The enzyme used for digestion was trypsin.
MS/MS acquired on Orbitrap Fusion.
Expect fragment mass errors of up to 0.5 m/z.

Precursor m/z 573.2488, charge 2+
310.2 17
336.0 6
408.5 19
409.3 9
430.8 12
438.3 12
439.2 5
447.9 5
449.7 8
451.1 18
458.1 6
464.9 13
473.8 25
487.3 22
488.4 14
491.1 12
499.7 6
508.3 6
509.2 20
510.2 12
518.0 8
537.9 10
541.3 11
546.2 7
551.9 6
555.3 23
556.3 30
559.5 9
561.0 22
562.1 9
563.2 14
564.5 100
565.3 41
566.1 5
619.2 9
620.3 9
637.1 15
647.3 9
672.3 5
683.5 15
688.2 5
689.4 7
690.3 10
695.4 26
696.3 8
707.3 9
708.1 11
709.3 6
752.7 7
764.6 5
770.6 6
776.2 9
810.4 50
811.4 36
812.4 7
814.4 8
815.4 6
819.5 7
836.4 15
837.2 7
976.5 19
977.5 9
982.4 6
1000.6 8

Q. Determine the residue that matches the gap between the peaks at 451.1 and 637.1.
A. With a residue mass of 186.1, tryptophan (W) matches the gap of 186.0.

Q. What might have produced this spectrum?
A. DGYDWAQYK
Confidence in the match: very high, 99%

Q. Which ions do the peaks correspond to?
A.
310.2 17 y2
336.0 6 b3
408.5 19 n/a
409.3 9 n/a
430.8 12 n/a
438.3 12 y3
439.2 5 n/a
447.9 5 n/a
449.7 8 n/a
451.1 18 b4
458.1 6 n/a
464.9 13 n/a
473.8 25 n/a
487.3 22 y7++
488.4 14 n/a
491.1 12 n/a
499.7 6 n/a
508.3 6 n/a
509.2 20 y4
510.2 12 n/a
518.0 8 n/a
537.9 10 n/a
541.3 11 n/a
546.2 7 n/a
551.9 6 n/a
555.3 23 n/a
556.3 30 n/a
559.5 9 n/a
561.0 22 n/a
562.1 9 n/a
563.2 14 n/a
564.5 100 p-H2O++
565.3 41 n/a
566.1 5 n/a
619.2 9 b5-H2O
620.3 9 n/a
637.1 15 b5
647.3 9 n/a
672.3 5 n/a
683.5 15 n/a
688.2 5 n/a
689.4 7 n/a
690.3 10 n/a
695.4 26 y5
696.3 8 y5 isotope
707.3 9 n/a
708.1 11 b6
709.3 6 b6 isotope
752.7 7 n/a
764.6 5 n/a
770.6 6 n/a
776.2 9 n/a
810.4 50 y6
811.4 36 n/a
812.4 7 n/a
814.4 8 n/a
815.4 6 n/a
819.5 7 n/a
836.4 15 b7
837.2 7 b7 isotope
976.5 19 n/a
977.5 9 n/a
982.4 6 b8-NH3
1000.6 8 n/a

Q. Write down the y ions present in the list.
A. y2, y3, y4, y5, y6 and y7.

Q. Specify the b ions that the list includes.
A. b3, b4, b5, b6 and b7.

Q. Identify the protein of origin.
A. Ferredoxin--NADP reductase, chloroplastic (KP509_32G074200, A0A8T2QW06), residues 356 to 364.